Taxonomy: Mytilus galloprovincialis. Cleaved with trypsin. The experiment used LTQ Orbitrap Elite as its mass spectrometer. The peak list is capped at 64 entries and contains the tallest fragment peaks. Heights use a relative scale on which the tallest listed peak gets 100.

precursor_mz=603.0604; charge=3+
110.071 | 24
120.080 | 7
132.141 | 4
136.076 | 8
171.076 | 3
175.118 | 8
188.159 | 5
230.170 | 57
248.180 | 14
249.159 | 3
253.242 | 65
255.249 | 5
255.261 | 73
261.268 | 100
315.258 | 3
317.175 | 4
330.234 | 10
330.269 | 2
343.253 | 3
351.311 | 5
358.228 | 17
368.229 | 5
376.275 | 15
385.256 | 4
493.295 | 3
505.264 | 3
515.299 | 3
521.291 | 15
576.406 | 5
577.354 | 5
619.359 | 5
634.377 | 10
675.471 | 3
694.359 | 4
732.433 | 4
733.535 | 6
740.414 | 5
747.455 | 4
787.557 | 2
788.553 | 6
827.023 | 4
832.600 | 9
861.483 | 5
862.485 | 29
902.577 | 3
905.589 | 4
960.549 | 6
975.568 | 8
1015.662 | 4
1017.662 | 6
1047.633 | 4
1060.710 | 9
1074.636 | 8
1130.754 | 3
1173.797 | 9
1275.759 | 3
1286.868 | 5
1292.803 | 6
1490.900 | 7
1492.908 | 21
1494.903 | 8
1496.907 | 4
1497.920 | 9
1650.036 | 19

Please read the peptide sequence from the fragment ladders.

Converting the precursor at m/z 603.0604 (3+) to neutral mass gives 1806.159 Da.

From a start of water plus a proton (19.018), the y ions read from the C-terminal end:
y1 376.275: +357.257 = K(+229.16)
y2 733.535: +357.260 = K(+229.16)
y3 832.600: +99.065 = V
y5 1060.710: +228.110 = a gap that may be D + L/I, or E + V, or M + P (this step gives no order)
y6 1173.797: +113.087 = L/I
y7 1286.868: +113.071 = L/I
From the end of the y ladder to the whole peptide (MH+): 520.30 = a gap that may be Q + Y, after taking off the terminal +229.16 (this step gives no order)

From a start of one proton (1.007), the b ions read from the N-terminal end:
b1 358.228: +357.221 = Q with the terminal +229.16
b2 521.291: +163.063 = Y
b3 634.377: +113.086 = L/I
b4 747.455: +113.078 = L/I
b5 862.485: +115.030 = D
b6 975.568: +113.083 = L/I
b7 1074.636: +99.068 = V
Gap from the last b ion to MH+ - H2O: 714.52 = tentatively K(+229.16) + K(+229.16)

Peptide matched to the spectrum: (tmt)-QYILDIVK(tmt)K(tmt), computed mass 1806.159 Da. The masses do not tell L from I, so that choice is not read from the ladders.

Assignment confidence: 99%
Fragment assignments:
ion	m/z
imm. Y	136.076
whole tag	230.170
a1	330.234
b1	358.228
y1	376.275
a2	493.295
YILD internal	505.264
b2	521.291
b3	634.377
y2	733.535
b4	747.455
y3	832.600
b5	862.485
b6	975.568
y5	1060.710
b7	1074.636
y6	1173.797
y7	1286.868